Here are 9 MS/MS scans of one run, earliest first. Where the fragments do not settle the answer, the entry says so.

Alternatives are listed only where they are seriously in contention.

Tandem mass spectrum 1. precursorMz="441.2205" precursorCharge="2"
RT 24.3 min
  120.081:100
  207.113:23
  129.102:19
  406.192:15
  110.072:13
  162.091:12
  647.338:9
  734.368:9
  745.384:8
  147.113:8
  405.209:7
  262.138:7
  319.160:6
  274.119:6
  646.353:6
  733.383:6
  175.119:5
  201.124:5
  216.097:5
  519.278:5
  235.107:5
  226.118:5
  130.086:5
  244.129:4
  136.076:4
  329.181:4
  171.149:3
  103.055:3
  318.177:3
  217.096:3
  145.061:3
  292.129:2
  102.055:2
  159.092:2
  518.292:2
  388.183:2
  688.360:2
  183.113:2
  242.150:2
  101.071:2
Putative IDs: {"FSGAISGN[Deamidated]K": "confident"}
Calculated monoisotopic mass: 880.4290 Da
Mass error: -2.9 ppm
Cleavages seen: 8 of 8
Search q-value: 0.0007
Labelled peaks:
* 120.08 = F immonium
* 129.10 = y1-H2O
* 130.09 = y1-NH3
* 145.06 = SG internal
* 147.11 = y1
* 183.11 = IS-H2O internal
* 201.12 = IS internal
* 207.11 = a2
* 216.10 = SGA internal
* 217.10 = b2-H2O
* 235.11 = b2
* 242.15 = GAI internal
* 244.13 = y2-H2O
* 262.14 = y2
* 274.12 = b3-H2O
* 292.13 = b3
* 319.16 = y3
* 329.18 = SGAI internal
* 388.18 = y4-H2O
* 406.19 = y4
* 519.28 = y5
* 647.34 = y7
* 734.37 = y8

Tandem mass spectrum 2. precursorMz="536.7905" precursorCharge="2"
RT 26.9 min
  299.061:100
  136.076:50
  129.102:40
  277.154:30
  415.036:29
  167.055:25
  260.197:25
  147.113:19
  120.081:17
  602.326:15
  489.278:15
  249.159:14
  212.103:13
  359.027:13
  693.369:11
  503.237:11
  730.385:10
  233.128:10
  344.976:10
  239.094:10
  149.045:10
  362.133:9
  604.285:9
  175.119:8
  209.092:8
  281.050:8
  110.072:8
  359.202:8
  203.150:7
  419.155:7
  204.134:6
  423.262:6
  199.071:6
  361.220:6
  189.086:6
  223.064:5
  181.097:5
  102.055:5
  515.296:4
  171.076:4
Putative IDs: {"ASALQSGVPSR": "fairly confident"}
Calculated monoisotopic mass: 1071.5673 Da
Mass error: -0.8 ppm
Cleavages seen: 5 of 10
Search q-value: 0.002
Labelled peaks:
* 175.12 = y1
* 212.10 = b3-H2O
* 359.20 = y3
* 515.30 = y5
* 602.33 = y6
* 730.39 = y7

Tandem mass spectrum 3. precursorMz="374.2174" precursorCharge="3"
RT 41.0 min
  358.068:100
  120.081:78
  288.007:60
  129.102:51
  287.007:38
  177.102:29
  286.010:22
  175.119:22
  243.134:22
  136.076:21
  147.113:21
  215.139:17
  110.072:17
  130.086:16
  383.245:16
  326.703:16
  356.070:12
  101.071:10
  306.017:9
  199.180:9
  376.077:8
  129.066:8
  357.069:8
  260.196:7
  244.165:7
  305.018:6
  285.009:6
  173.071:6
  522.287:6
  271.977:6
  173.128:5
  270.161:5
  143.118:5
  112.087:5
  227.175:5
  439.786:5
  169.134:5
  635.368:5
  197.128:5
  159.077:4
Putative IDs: {"GFGAGTKLELK": "tentative"}
Labelled peaks:
* 120.08 = F immonium
* 129.10 = y1-H2O
* 130.09 = y1-NH3
* 147.11 = y1
* 177.10 = a2
* 260.20 = y2

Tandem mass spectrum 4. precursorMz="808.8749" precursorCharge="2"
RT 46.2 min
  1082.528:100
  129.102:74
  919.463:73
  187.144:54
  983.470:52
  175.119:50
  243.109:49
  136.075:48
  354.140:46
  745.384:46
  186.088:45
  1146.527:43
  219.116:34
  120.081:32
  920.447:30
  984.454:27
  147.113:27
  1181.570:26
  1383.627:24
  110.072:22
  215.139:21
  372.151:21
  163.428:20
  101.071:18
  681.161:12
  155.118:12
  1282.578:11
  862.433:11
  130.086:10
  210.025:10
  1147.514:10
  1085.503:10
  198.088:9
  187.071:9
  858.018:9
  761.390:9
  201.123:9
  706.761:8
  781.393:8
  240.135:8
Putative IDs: {"EGGQVYGTM[Oxidation]GGM[Dioxidation]LIR": "doubtful"}
Labelled peaks:
* 101.07 = Q immonium
* 136.08 = Y immonium
* 175.12 = y1
* 187.07 = b2
* 243.11 = GGQ internal
* 354.14 = b4-H2O
* 372.15 = b4
* 919.46 = y9-CH4SO
* 983.47 = y9
* 1082.53 = y10-CH4SO
* 1146.53 = y10

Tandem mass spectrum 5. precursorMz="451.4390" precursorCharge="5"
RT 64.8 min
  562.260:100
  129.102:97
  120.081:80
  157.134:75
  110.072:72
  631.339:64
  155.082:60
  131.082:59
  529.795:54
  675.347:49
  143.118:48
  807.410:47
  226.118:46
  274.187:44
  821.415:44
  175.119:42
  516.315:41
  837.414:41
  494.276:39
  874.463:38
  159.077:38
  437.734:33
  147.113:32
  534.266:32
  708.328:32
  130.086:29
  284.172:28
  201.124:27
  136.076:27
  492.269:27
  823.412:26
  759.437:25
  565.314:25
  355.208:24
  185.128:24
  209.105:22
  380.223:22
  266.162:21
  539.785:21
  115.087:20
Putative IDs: {"AVGHLDDLP[Oxidation]GALSALSDLHAHK": "tentative"}
Labelled peaks:
* 110.07 = H immonium
* 129.10 = y1-H2O
* 130.09 = y1-NH3
* 143.12 = a2
* 147.11 = y1
* 266.16 = y2-H2O
* 284.17 = y2
* 355.21 = y3
* 492.27 = y4
* 539.79 = y10^2+
* 708.33 = b7
* 807.41 = y7
* 821.42 = b8

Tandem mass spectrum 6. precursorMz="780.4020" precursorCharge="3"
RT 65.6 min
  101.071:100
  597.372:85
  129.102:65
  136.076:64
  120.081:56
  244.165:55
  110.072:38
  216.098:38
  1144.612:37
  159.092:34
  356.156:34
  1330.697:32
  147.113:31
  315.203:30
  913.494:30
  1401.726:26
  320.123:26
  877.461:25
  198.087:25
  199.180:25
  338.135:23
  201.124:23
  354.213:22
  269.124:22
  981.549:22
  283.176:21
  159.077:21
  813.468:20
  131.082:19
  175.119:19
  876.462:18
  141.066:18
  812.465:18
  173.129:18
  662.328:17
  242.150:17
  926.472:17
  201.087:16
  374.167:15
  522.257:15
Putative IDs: {"ASQSISSYLAWYQQQPGKAPK with an M+1 precursor": "confident"}
Calculated monoisotopic mass: 2337.1753 Da
Cleavages seen: 11 of 20
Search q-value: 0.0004
Labelled peaks:
* 101.07 = Q immonium
* 129.10 = y1-H2O
* 131.08 = a2
* 136.08 = Y immonium
* 141.07 = b2-H2O
* 147.11 = y1
* 159.08 = b2
* 159.09 = W immonium
* 173.13 = SI-CO internal
* 198.09 = SQ-H2O internal
* 201.12 = SI internal
* 216.10 = SQ internal
* 242.15 = y5-NH3^2+
* 244.17 = y2
* 269.12 = b3-H2O
* 283.18 = PGK internal
* 315.20 = y3
* 320.12 = SSY-H2O internal
* 338.14 = SSY internal
* 354.21 = PGKA internal
* 356.16 = b4-H2O
* 374.17 = b4
* 597.37 = y6
* 926.47 = y16^2+
* 981.55 = y9
* 1144.61 = y10
* 1330.70 = y11
* 1401.73 = y12

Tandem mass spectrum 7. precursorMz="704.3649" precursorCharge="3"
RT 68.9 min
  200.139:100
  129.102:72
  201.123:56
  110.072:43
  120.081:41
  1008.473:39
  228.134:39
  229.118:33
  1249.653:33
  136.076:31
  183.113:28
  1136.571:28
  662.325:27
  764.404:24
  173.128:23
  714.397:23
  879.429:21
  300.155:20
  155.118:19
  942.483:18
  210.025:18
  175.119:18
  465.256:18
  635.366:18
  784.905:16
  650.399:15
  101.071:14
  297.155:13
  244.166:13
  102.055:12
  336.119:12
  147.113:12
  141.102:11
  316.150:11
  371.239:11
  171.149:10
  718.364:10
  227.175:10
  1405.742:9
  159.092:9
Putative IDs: no reliable match

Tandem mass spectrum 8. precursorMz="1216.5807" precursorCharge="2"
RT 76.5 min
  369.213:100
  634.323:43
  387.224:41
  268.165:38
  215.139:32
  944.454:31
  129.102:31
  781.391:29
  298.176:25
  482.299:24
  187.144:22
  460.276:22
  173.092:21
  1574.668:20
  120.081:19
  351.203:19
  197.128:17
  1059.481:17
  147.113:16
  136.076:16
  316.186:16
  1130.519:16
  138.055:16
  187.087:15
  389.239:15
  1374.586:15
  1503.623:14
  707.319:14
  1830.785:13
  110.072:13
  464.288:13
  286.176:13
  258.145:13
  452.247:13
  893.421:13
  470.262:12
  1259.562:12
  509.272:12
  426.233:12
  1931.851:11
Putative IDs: {"ATLTITGAQAEDEADYFC[+71.0371]ALEK with an M+1 precursor": "fairly confident"}
Labelled peaks:
* 120.08 = F immonium
* 129.10 = y1-H2O
* 136.08 = Y immonium
* 147.11 = y1
* 173.09 = b2
* 187.14 = TL-CO internal
* 197.13 = TL-H2O internal
* 215.14 = TL internal
* 258.15 = y2-H2O
* 268.17 = b3-H2O
* 286.18 = b3
* 298.18 = TLT-H2O internal
* 316.19 = TLT internal
* 369.21 = b4-H2O
* 387.22 = b4
* 389.24 = y3
* 460.28 = y4
* 482.30 = b5-H2O
* 634.32 = y5
* 781.39 = y6
* 944.45 = y7
* 1059.48 = y8
* 1130.52 = y9
* 1259.56 = y10
* 1374.59 = y11
* 1503.62 = y12
* 1574.67 = y13
* 1830.79 = y16

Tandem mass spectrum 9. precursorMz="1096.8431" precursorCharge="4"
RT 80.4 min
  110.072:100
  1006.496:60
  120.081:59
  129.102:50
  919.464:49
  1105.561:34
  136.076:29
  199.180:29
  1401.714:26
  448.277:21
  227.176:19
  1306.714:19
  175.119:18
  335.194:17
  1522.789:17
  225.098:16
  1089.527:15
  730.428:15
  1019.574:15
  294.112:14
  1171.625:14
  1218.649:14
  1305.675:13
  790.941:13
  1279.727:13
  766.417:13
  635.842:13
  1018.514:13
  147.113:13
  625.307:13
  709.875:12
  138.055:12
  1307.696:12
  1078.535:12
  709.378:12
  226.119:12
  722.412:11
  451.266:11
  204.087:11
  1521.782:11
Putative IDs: {"LLSHC[+71.0371]LLVTLAAHHPDDFNPSVHASLDKFLANVSTVLTSK with an M+2 precursor": "fairly confident"}
Labelled peaks:
* 110.07 = H immonium
* 120.08 = F immonium
* 129.10 = y1-H2O
* 147.11 = y1
* 199.18 = a2
* 225.10 = SH internal
* 227.18 = b2
* 335.19 = y3
* 448.28 = y4
* 451.27 = b4
* 625.31 = b5
* 722.41 = b13^2+
* 790.94 = b14^2+
* 1019.57 = y10
* 1279.73 = y12
* 1401.71 = y26^2+

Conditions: The origin of the sample is Sus scrofa domesticus. Experimental condition: strain: primary endometrial cells; material: extracellular vesicles from cell culture medium; medium: DMEM without fetal bovine serum. Proteolysis: trypsin. The spectra were recorded on Q Exactive.